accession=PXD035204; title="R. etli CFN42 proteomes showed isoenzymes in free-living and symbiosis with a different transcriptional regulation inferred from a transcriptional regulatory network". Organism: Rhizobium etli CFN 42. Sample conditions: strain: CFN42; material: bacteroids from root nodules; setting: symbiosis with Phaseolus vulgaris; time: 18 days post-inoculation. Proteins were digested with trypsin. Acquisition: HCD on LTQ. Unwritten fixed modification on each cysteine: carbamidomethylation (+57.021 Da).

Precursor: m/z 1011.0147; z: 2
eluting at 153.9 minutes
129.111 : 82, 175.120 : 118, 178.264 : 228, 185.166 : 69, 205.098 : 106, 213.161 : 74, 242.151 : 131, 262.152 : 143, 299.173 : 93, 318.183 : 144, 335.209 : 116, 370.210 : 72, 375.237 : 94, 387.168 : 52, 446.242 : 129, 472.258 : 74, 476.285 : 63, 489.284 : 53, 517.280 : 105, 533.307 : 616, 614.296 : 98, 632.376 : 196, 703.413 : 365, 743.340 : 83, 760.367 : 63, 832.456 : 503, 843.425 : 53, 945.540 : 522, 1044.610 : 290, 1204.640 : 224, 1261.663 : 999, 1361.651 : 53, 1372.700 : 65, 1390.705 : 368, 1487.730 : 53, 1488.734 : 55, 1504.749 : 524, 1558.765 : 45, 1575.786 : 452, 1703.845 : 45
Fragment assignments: 175.12 y1, 185.17 internal-VI-CO, 205.10 b2, 213.16 internal-VI, 242.15 internal-LQ, 262.15 y2, 299.17 internal-GLQ, 318.18 b3, 370.21 internal-GLQA, 375.24 y3, 446.24 b4, 476.29 y4, 489.28 a5, 517.28 b5, 533.31 y5, 614.30 b6-NH3, 632.38 y6, 703.41 y7, 743.34 b7-NH3, 760.37 b7, 832.46 y8, 843.43 y16-H2O^2, 945.54 y9, 1044.61 y10, 1204.64 y11, 1261.66 y12, 1372.70 y13-H2O, 1390.71 y13, 1487.73 y14-NH3, 1488.73 b14, 1504.75 y14, 1558.77 y15-NH3, 1575.79 y15, 1703.85 y16
Peptide matches: {"FGLQANEGCVIEAVGTISR": 0.99}
Mods: only the fixed ones | Explained intensity: 92% | Cleavages seen: 17 of 18 | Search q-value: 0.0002 | Measured neutral mass: 2020.015 Da | Stretches of unproven order: F1-G2